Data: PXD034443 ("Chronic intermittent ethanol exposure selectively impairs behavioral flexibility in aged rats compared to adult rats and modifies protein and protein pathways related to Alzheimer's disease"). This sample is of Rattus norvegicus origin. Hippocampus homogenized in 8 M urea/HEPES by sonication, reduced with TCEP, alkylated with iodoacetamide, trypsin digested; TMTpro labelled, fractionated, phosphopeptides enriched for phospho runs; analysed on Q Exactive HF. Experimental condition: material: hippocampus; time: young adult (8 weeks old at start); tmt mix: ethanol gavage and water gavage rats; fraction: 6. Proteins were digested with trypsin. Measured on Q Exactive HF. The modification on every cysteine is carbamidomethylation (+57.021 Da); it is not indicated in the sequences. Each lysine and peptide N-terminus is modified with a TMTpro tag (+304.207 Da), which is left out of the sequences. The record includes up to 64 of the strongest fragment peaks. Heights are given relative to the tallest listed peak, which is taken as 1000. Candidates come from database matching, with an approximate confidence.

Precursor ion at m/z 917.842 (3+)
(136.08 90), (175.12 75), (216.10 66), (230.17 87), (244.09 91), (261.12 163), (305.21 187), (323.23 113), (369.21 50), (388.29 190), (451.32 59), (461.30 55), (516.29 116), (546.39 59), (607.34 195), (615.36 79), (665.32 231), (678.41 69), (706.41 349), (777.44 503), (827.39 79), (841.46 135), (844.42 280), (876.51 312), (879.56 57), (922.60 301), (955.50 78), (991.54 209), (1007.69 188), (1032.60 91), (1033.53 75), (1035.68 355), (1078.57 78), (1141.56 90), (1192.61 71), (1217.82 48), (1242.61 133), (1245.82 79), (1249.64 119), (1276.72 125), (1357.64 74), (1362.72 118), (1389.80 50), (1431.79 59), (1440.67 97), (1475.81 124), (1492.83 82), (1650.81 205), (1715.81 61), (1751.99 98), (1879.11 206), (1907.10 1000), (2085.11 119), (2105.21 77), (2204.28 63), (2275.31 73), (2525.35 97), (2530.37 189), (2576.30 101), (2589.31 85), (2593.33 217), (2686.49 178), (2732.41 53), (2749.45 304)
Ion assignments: 244.09 y2-NH3+, 261.12 y2+, 305.21 cleaved tag, 369.21 int(PTVA), 607.34 b3+, 678.41 a4+, 706.41 b4+, 777.44 b5+, 827.39 y8-NH3+, 844.42 y8+, 876.51 b6+, 991.54 b7+, 1078.57 b8+, 1192.61 b10+, 1249.64 b11+, 1276.72 y9+, 1362.72 b12+, 1389.80 y10+, 1475.81 b13+
Peptide: STNVAVDSGGGLLKPTVASQNQ
Probability: 99%
Theoretical neutral mass: 2750.5060 Da | Matched intensity: 34% | Bonds covered: 12 of 21 | Protein: Phosphatidylinositol-binding clathrin assembly protein (Picalm, O55012) | Species: Rattus norvegicus | Specificity: one end was not made by the enzyme | Order not shown by the fragments: S1-N3, P15-Q20, N21-Q22